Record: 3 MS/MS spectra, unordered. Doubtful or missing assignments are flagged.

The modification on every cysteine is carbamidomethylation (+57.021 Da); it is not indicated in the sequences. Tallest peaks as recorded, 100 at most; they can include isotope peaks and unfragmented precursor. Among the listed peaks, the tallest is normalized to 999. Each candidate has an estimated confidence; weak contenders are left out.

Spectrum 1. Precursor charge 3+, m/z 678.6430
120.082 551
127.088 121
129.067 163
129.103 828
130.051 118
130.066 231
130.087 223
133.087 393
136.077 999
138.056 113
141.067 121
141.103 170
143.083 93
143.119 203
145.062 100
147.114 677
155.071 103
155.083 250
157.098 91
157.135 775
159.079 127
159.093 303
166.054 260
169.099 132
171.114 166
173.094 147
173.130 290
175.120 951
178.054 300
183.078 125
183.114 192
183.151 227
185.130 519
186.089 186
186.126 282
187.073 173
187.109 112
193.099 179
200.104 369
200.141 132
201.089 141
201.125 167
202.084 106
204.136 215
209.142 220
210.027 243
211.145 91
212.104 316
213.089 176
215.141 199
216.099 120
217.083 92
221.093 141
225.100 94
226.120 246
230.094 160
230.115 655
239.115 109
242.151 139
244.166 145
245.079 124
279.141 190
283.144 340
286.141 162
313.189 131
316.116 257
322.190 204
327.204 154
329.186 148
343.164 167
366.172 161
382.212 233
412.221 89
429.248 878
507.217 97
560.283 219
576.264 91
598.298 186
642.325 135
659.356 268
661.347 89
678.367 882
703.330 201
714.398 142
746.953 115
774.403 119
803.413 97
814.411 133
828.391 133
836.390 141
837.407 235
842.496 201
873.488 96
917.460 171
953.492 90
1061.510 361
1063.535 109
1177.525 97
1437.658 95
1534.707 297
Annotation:
147.114  y1
429.248  y4
836.390  y8
1061.510  y11
1437.658  y14
1534.707  y15
185.130  b2
129.103  y1-18
130.087  y1-17
412.221  y4-17
157.135  a2
226.120  int(GPA)
283.144  int(APN)
316.116  int(AED)
120.082  imm(F)
Best match: LAEDAPNFDGPAAEGQPGQK and a sodium ion in place of a proton (+21.982 Da), position not fixed by the fragments (40%)

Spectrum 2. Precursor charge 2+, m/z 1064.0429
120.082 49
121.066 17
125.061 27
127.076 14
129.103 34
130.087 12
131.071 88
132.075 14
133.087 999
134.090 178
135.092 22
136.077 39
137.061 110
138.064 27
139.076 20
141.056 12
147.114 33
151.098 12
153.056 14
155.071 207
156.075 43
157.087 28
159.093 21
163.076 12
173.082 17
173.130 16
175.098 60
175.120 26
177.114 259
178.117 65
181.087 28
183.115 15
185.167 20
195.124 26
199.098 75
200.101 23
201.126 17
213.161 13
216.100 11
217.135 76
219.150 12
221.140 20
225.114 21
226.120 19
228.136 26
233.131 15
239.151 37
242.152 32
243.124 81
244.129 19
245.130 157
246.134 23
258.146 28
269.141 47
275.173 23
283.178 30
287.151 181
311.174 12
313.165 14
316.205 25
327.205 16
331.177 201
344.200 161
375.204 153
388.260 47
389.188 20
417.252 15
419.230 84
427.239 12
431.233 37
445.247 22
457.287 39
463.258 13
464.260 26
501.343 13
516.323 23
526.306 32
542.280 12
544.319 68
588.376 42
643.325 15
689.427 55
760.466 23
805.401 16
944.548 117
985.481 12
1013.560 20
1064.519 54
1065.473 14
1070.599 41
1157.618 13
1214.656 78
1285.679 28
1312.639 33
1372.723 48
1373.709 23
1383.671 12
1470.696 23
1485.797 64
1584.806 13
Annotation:
147.114  y1
275.173  y2
388.260  y3
501.343  y4
588.376  y5
689.427  y6
760.466  y7
944.548  y9
1312.639  y13
1383.671  y14
1470.696  y15
201.126  b2
445.247  b4
544.319  b5
129.103  y1-18
130.087  y1-17
258.146  y2-17
1013.560  y10-98
1070.599  y11-98
1157.618  y12-98
1214.656  y13-98
1285.679  y14-98
1372.723  y15-98
1485.797  y16-98
183.115  b2-18
427.239  b4-18
526.306  b5-18
173.130  a2
417.252  a4
516.323  a5
120.082  imm(F)
Best match: LSPFVLSAGSGS[Phospho]PSATSILQK (95%)

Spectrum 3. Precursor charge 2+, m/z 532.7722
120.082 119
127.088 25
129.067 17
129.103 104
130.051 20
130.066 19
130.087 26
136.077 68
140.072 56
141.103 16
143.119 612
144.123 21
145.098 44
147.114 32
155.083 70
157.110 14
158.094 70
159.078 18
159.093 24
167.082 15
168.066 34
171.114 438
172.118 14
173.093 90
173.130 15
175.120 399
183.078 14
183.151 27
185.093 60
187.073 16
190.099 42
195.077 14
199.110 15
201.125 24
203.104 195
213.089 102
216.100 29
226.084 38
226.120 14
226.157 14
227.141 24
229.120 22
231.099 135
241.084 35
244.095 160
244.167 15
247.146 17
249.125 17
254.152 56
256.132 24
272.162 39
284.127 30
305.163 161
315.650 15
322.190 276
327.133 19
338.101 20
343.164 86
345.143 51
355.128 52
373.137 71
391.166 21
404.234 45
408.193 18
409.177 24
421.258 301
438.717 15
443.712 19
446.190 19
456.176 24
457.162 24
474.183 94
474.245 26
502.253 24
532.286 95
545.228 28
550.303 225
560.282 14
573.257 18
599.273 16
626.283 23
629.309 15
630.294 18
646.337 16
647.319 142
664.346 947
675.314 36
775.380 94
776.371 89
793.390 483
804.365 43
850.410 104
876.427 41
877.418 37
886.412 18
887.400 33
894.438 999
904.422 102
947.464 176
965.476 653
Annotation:
175.120  y1
322.190  y2
421.258  y3
550.303  y4
664.346  y5
793.390  y6
894.438  y7
965.476  y8
171.114  b2
272.162  b3
157.110  y1-18
158.094  y1-17
305.163  y2-17
404.234  y3-17
646.337  y5-18
647.319  y5-17
775.380  y6-18
776.371  y6-17
876.427  y7-18
877.418  y7-17
438.717  y7-18^2+
947.464  y8-18
254.152  b3-18
626.283  b6-18
143.119  a2
244.167  a3
145.098  int(AT-28)
155.083  int(AT-18)
173.093  int(AT)
201.125  int(EV-28)
203.104  int(TE-28)
213.089  int(TE-18)
216.100  int(EN-28)
226.084  int(EN-18)
229.120  int(EV)
231.099  int(TE)
244.095  int(EN)
247.146  int(VF)
327.133  int(TEN-18)
343.164  int(NEV)
345.143  int(TEN)
355.128  int(ENE-18)
373.137  int(ENE)
474.183  int(TENE)
120.082  imm(F)
144.123  a2 isotope
172.118  b2 isotope
Best match: VATENEVFR (99%)

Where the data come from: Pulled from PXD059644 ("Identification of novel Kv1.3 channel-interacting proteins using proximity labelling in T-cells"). Sample: Homo sapiens. Proteins were subjected to digestion with trypsin. For these measurements the instrument was Q Exactive. Note that fragments of known charge are reported as if singly charged.